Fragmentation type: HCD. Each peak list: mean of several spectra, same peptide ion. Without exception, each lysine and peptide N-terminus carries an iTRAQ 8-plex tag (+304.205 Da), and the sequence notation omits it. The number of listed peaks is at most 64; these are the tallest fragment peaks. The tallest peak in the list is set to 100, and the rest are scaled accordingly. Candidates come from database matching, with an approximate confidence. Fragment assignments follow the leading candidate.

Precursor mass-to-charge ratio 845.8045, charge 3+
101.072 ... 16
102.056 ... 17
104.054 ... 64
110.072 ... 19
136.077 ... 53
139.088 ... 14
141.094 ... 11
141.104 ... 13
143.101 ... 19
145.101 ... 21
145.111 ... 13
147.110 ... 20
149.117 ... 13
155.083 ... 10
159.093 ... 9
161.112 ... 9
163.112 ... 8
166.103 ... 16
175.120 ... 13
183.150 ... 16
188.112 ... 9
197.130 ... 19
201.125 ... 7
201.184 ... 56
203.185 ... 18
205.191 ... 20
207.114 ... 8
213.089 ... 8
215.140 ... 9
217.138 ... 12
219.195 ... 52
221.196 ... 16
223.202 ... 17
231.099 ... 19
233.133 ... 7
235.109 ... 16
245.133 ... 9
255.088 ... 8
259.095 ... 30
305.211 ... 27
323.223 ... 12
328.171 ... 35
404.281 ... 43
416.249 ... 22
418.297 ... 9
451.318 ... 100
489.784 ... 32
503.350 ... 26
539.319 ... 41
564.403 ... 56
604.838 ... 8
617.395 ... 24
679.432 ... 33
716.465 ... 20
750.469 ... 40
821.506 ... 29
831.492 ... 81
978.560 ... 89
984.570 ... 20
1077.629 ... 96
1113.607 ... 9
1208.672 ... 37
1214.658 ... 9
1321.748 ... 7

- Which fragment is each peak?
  {"y1 +K": 451.318, "y2 +I": 564.403, "y3 +D": 679.432, "y4 +A": 750.469, "y5 +A": 821.506, "y6 +Y": 984.570, "y7 +E": 1113.607, "y8 +T": 1214.658, "b1 +V": 404.281, "b2 +V": 503.350, "b3 +N": 617.395, "b4 +V": 716.465, "b5 +D": 831.492, "b6 +F": 978.560, "b7 +V": 1077.629, "b8 +M": 1208.672, "b9 +L": 1321.748, "internal LT-H2O": 197.130, "internal YA-CO": 207.114, "internal TE-H2O": 213.089, "internal LT": 215.140, "internal ML-CO": 217.138, "internal TE": 231.099, "internal YA": 235.109, "internal ML": 245.133, "immonium E": 102.056, "immonium M": 104.054, "immonium Y": 136.077, "cleaved tag": 305.211}

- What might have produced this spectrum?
  * VVNVDFVMLTEYAADIK	99%

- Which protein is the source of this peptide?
  2,3-bisphosphoglycerate-independent phosphoglycerate mutase (gpmI, P37689), residues 287 to 303.

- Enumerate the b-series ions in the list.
  b1, b2, b3, b4, b5, b6, b7, b8 and b9.

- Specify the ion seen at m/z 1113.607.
  m/z 1113.607 is y7: the last 7 residues (EYAADIK), charge 1+.